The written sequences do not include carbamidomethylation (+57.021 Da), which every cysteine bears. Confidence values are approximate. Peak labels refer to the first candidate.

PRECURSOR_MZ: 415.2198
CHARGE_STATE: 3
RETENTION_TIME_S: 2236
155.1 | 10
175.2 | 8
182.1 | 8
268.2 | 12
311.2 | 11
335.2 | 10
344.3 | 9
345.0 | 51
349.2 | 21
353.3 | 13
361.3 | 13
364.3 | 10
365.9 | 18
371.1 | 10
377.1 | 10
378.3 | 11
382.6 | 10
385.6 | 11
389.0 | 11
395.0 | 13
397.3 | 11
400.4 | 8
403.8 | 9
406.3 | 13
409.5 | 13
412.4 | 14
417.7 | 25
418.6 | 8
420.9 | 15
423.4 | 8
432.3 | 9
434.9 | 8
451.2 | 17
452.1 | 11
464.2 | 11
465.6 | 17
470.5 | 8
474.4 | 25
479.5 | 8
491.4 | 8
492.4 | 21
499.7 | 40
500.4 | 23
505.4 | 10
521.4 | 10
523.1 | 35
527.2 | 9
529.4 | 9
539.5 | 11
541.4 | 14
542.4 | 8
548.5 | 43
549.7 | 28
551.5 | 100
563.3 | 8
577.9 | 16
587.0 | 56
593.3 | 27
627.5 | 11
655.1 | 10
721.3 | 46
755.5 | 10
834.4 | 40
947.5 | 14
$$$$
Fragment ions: y1 +R 175.2, y2 +C 335.2, y3 +E 464.2, y4 +E 593.3, y5 +K 721.3, y5²⁺ 361.3, y6 +L 834.4, y6²⁺ 417.7, y7 +L 947.5, y7²⁺ 474.4, y8²⁺ +P 523.1, y9²⁺ +G 551.5, y10²⁺ +A 587.0, b3-H2O 182.1
Hits:
- AAGPLLKEECR, 99%
Theoretical neutral mass: 1242.6391 Da
Cleavages seen: 10 of 10
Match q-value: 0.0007
From protein: ADP-ribose glycohydrolase MACROD1 isoform X1 (MACROD1, A0ABM5F3R2)
Residues: 180-190
Taxon: Pogona vitticeps
Stretches of unproven order: none

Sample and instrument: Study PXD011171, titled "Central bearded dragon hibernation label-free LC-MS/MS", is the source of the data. Sample organism: Pogona vitticeps. Proteolysis was carried out with trypsin. Instrument for these spectra: Orbitrap Fusion Lumos. Fragments were measured at unit resolution, so match them within 0.5 m/z.